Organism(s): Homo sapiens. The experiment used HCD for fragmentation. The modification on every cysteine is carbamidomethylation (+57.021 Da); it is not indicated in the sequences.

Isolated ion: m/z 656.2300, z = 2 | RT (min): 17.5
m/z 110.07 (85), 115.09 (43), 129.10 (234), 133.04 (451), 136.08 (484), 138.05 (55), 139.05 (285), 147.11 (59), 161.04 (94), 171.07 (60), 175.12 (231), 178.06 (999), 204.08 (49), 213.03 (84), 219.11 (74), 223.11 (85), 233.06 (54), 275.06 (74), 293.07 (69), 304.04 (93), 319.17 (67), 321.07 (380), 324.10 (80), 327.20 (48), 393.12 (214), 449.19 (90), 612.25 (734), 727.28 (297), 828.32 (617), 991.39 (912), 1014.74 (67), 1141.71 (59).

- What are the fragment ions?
  133.04 → a1
136.08 → Imm-Y
175.12 → y1
293.07 → a2
321.07 → b2
324.10 → internal CY
449.19 → y3
612.25 → y4
727.28 → y5
828.32 → y6
991.39 → y7

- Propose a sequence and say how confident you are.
  1. CCYTDYCNR, 0.99

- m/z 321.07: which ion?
  The ion b2 accounts for m/z 321.07: the first 2 residues (CC), charge 1+.

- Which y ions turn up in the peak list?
  y1, y3, y4, y5, y6 and y7.

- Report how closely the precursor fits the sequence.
  With a calculated m/z of 656.2312, the error comes to -1.8 ppm.